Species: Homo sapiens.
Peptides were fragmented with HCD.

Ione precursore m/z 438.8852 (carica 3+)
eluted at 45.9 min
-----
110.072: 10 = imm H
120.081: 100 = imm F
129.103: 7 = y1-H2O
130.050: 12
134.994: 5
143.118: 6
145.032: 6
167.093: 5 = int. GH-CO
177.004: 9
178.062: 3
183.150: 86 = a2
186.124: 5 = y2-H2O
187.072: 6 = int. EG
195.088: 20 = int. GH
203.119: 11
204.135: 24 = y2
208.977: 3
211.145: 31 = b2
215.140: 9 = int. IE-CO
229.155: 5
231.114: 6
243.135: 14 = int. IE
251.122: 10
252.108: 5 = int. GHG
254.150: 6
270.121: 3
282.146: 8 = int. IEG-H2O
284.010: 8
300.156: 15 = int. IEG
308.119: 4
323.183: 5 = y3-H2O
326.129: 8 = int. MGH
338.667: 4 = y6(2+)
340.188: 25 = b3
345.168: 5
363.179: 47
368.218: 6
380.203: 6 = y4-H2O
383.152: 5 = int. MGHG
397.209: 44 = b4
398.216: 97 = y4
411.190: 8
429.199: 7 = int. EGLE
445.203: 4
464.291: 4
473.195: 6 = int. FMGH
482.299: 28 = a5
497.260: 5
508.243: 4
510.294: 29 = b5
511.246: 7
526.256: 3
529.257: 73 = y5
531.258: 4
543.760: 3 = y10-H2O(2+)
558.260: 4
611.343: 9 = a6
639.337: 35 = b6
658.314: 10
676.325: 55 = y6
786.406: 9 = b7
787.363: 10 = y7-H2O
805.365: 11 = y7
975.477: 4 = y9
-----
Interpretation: PIEGLEFMGHGK
Posterior probability: 90%
Also possible: none found
Molecular formula: C59H91N15O17S
Theoretical neutral mass: 1313.6438 Da
Error: -7.6 ppm
Explained intensity: 80%
Bonds covered: 8 of 11
Observed mass: 1313.634 Da
Stretches of unproven order: P1-I2, G9-H10, G11-K12